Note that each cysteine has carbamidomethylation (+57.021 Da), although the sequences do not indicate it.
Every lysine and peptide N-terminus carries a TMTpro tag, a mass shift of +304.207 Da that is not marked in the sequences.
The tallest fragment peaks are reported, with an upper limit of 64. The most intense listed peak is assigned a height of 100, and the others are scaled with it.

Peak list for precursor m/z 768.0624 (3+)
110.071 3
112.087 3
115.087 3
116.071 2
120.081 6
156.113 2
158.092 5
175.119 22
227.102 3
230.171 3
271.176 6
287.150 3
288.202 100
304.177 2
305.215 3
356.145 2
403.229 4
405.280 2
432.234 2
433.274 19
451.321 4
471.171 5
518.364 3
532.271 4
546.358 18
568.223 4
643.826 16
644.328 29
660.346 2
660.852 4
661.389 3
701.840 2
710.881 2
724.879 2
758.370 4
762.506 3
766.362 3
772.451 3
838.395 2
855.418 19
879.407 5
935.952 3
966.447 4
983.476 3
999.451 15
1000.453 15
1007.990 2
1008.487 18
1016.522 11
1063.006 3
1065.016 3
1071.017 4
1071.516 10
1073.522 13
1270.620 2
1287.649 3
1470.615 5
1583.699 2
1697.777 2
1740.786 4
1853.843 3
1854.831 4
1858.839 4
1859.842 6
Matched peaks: 175.119 [y1 +R], 288.202 [y2 +L], 403.229 [y3 +D], 532.271 [y4 +E], 758.370 [y6 +PE], 855.418 [y7 +P], 983.476 [y8 +Q], 643.826 [y10++ +FR], 433.274 [b1 +Q], 546.358 [b2 +L], 772.451 [b4 +PE], 1016.522 [b6 +ED], 660.346 [b8++ +FR], 1007.990 [b14++], 158.092 [y1-NH3], 271.176 [y2-NH3], 838.395 [y7-NH3], 966.447 [y8-NH3], 405.280 [a1], 518.364 [a2], 227.102 [int. PE], 304.177 [int. FR], 356.145 [int. PEE], 432.234 [int. FRQ], 471.171 [int. PEED], 568.223 [int. PPEED], 112.087 [imm(R-NH3)], 120.081 [imm(F)], 305.215 [tag ion]
Sequence: QLPEEDFRQPPEEDLR (high, 99%)
Molecular formula: C94[13C]7H157N25[15N]2O34
Theoretical neutral mass: 2301.1562 Da
Precursor error: +4.0 ppm
Matched intensity: 59%
Backbone bonds with an ion: 11 of 15
Measured neutral mass: 2301.165 Da
Order taken from the database: P3-E4, E5-D6, F7-R8, P11-E12

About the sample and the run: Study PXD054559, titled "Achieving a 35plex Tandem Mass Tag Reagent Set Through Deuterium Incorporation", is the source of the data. Species sampled: Homo sapiens. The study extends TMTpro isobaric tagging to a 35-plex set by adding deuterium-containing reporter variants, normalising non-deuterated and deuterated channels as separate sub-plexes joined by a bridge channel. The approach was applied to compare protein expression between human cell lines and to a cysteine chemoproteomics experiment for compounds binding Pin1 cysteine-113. Sample details: material: cells. Proteins were digested with trypsin. These are HCD spectra.